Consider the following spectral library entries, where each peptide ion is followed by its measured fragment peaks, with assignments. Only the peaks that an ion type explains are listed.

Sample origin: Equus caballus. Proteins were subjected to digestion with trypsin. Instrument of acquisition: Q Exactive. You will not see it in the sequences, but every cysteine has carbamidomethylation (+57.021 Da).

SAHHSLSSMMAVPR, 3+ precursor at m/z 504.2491
104.053 100 imm M
110.072 100 imm H
112.088 9 imm R-NH3
131.082 24 a(2)
141.066 8 b(2)-H2O
158.093 14 y(1)-NH3
159.077 12 b(2)
175.119 54 y(1)
197.129 8 int(VP)
203.085 14 int(MA)
225.098 11 int(HS)
255.146 76 y(2)-NH3
272.172 52 y(2)
275.125 15 int(HH)
278.125 11 b(3)-H2O
296.136 24 b(3)
317.159 9 b(6)++
351.670 9 b(7)-H2O++
371.241 23 y(3)
395.186 9 b(8)-H2O++
405.200 11 a(4)
433.196 18 b(4)
442.278 99 y(4)
502.217 12 b(5)-H2O
520.227 19 b(5)
573.319 77 y(5)
615.299 11 b(6)-H2O
633.312 9 b(6)
702.331 9 b(7)-H2O
704.360 17 y(6)
789.368 12 b(8)-H2O
791.389 8 y(7)
878.420 8 y(8)
Match confidence: 0.99

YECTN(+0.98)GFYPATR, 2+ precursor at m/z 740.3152
120.081 16 imm F
133.043 35 imm C(cam)
136.076 100 imm Y
175.119 18 y(1)
265.118 41 a(2)
293.113 26 b(2)
444.256 43 y(4)
607.319 12 y(5)
811.407 34 y(7)
926.437 27 y(8)
1027.483 25 y(9)
1187.509 15 y(10)
Match confidence: 0.99